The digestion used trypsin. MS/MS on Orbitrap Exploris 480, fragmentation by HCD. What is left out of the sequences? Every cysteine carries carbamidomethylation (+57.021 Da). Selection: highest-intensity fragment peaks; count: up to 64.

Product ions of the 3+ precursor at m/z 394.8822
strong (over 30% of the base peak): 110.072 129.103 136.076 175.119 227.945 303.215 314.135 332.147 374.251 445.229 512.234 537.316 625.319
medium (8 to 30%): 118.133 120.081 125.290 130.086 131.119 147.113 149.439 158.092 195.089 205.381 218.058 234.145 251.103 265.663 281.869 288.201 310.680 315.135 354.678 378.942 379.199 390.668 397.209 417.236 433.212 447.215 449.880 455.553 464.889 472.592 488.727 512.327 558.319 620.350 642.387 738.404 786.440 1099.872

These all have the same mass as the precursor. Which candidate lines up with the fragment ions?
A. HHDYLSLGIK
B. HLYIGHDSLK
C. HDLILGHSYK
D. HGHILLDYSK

The answer is HGHILLDYSK, option D.

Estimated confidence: 99%
Ion assignments: 147.113 (y1); 234.145 (y2); 397.209 (y3); 512.234 (y4); 625.319 (y5); 738.404 (y6); 195.089 (b2); 332.147 (b3); 445.229 (b4); 558.319 (b5); 129.103 (y1-H2O); 130.086 (y1-NH3); 379.199 (y3-H2O); 314.135 (b3-H2O); 417.236 (a4); 251.103 (internal-YS); 110.072 (Imm-H); 136.076 (Imm-Y)